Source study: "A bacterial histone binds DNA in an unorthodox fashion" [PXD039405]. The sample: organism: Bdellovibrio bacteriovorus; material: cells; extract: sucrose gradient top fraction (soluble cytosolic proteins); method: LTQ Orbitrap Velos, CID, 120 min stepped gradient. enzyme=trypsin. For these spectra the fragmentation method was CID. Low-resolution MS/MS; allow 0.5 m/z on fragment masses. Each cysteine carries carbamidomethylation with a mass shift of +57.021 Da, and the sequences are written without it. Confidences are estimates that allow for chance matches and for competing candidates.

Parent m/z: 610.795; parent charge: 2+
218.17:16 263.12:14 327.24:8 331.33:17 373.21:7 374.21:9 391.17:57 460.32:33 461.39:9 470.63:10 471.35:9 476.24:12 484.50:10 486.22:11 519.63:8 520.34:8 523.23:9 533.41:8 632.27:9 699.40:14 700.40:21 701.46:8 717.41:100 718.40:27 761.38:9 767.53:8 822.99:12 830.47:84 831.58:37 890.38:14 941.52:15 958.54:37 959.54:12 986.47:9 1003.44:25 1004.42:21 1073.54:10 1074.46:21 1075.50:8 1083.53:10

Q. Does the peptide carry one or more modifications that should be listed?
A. Yes, report oxidation on M1.

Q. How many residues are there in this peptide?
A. Peptide length = 10 residues.

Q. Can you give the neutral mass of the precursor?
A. 1219.575 Da. Working: subtract the proton mass 1.00728 from the m/z, then multiply by 2.

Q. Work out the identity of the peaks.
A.
* 218.17 = y2 +AK
* 331.33 = y3 +I
* 460.32 = y4 +E
* 717.41 = y6 +QE
* 830.47 = y7 +L
* 958.54 = y8 +Q
* 1073.54 = y9 +D
* 263.12 = b2 +M[Oxidation]D
* 391.17 = b3 +Q
* 632.27 = b5 +LQ
* 761.38 = b6 +E
* 890.38 = b7 +E
* 1003.44 = b8 +I
* 1074.46 = b9 +A
* 699.40 = y6-H2O
* 700.40 = y6-NH3
* 941.52 = y8-NH3
* 373.21 = b3-H2O
* 374.21 = b3-NH3
* 486.22 = b4-H2O
* 986.47 = b8-NH3
* 476.24 = a4
* 461.39 = y4 iso1
* 701.46 = y6-NH3 iso1
* 718.40 = y6 iso1
* 831.58 = y7 iso1
* 959.54 = y8 iso1
* 1075.50 = b9 iso1

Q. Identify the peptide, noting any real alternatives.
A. M[Oxidation]DQLQEEIAK (secure, 99%)

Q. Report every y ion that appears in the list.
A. y2, y3, y4, y6, y7, y8 and y9.

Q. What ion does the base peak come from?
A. The ion y6 gives the peak at m/z 717.41; it corresponds to the last 6 residues (QEEIAK), charge 1+.

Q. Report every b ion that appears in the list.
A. b2, b3, b5, b6, b7, b8 and b9.

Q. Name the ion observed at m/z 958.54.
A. The ion y8 gives the peak at m/z 958.54; it corresponds to the last 8 residues (QLQEEIAK), charge 1+.